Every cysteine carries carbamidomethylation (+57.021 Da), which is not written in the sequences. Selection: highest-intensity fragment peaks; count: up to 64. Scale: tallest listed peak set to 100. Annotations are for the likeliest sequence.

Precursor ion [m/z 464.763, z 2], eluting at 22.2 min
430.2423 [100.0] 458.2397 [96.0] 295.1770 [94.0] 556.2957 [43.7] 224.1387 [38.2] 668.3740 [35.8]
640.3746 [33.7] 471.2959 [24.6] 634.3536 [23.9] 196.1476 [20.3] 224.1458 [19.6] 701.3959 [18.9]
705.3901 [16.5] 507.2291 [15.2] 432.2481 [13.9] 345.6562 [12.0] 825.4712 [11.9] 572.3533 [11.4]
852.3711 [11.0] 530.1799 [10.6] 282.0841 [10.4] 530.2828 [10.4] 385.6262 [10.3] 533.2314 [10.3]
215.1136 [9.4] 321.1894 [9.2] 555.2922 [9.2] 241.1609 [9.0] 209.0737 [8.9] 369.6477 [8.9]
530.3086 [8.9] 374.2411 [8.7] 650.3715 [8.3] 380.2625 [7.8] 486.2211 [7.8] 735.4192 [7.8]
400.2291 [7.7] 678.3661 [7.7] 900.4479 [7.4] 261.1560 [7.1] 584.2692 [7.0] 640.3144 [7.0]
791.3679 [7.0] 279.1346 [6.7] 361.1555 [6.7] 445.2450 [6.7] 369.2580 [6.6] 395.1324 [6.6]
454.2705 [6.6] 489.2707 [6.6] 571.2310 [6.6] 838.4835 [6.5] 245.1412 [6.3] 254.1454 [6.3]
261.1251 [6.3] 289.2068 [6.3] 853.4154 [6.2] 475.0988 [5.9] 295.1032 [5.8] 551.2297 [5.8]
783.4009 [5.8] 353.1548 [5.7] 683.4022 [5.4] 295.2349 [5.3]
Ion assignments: y2 (261.1560) | y3 (374.2411) | a5 (430.2423) | y4-NH3 (454.2705) | b5 (458.2397) | y4 (471.2959) | b6 (555.2922) | b7-H2O (650.3715) | b7 (668.3740)
Assignment: TKNGGPLNK
How sure: fairly high, 85%
Lower-ranked matches: none of these (very low, 15%)
Monoisotopic mass: 927.5138 Da | Intensity explained: 30% | Protein match: Pheromone-regulated membrane protein (PRM3, A6ZW61)

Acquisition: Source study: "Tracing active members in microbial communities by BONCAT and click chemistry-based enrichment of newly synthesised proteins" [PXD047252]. The study covers Saccharomyces cerevisiae and Escherichia coli str. K-12 substr. W3110. Experimental condition: extract: newly synthesised protein eluate (amino acid-blocked streptavidin beads). Digestion was done with trypsin. Measurements were performed with Bruker Daltonics timsTOF series as the instrument.